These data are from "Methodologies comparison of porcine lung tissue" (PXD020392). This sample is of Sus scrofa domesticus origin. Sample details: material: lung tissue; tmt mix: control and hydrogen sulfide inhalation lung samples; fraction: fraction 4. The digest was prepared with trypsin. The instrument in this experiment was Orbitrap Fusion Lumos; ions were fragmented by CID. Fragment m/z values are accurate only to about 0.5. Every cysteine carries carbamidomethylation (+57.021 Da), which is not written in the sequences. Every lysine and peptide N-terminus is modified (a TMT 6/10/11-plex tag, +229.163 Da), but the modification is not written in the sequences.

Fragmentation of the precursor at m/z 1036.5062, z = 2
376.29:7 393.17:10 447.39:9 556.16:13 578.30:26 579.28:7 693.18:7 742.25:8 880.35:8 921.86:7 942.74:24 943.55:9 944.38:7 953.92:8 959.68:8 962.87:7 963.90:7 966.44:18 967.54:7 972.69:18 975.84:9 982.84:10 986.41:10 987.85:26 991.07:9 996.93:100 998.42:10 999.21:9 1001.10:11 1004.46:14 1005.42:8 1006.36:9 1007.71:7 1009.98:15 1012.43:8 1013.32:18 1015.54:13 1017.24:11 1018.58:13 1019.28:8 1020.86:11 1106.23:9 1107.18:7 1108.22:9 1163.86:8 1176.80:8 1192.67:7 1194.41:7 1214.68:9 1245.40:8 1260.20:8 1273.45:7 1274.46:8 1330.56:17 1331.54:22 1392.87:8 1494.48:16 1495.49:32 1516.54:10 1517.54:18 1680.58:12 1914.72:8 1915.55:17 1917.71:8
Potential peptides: {"YYWGGSYSWDMAK": "99%"}
PTMs: only the fixed ones; Calculated mass: 2070.9915 Da; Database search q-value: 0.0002
Fragment annotation:
m/z 376.29: y1+
m/z 393.17: b1+
m/z 447.39: y2+
m/z 556.16: b2+
m/z 578.30: y3+
m/z 579.28: y3+ M+1
m/z 693.18: y4+
m/z 742.25: b3+
m/z 966.44: y6+
m/z 967.54: y6+ M+1
m/z 1273.45: y9+
m/z 1330.56: y10+
m/z 1494.48: b10+
m/z 1516.54: y11+